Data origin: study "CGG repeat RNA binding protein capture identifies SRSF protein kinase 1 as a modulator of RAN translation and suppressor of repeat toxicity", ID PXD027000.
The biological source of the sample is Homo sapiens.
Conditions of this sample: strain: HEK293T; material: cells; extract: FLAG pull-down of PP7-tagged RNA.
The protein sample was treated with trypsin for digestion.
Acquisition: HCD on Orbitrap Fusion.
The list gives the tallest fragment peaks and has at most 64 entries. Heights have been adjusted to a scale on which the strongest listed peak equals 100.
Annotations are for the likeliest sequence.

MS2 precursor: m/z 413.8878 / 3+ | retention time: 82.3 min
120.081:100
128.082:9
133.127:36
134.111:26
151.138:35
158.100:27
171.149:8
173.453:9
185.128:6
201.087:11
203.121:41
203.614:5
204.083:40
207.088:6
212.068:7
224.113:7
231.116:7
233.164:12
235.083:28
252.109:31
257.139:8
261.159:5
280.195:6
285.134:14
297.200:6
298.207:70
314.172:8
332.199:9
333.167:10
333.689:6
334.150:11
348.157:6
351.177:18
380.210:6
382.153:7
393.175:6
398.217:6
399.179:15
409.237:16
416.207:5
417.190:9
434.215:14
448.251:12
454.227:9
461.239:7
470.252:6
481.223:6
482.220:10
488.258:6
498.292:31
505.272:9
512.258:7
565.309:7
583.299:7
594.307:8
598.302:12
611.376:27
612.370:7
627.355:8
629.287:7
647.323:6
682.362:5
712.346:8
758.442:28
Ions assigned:
151.138 → y1
298.207 → y2
498.292 → y4
611.376 → y5
758.442 → y6
448.251 → y7^2
505.272 → y8^2
231.116 → b2
482.220 → b4
629.287 → b5
133.127 → y1-18
134.111 → y1-17
280.195 → y2-18
409.237 → y3-18
203.121 → a2
454.227 → a4
185.128 → IA internal
201.087 → AE internal
224.113 → NH-28 internal
233.164 → FI-28 internal
252.109 → NH internal
257.139 → HF-28 internal
261.159 → FI internal
285.134 → HF internal
314.172 → IAE internal
332.199 → FIA internal
348.157 → AEF internal
351.177 → VNH internal
398.217 → HFI internal
399.179 → NHF internal
461.239 → FIAE internal
512.258 → NHFI internal
120.081 → immonium F
Assignment: MVNHFIAEFK(+4)
Estimated confidence: 99%
Other contenders: none found
Molecular formula: C58H82[2H]4N14O14S; Theoretical neutral mass: 1238.6420 Da; Mass error: -0.3 ppm; Matched intensity: 68%; Residues whose order the peaks leave open: M1-V2, A7-E8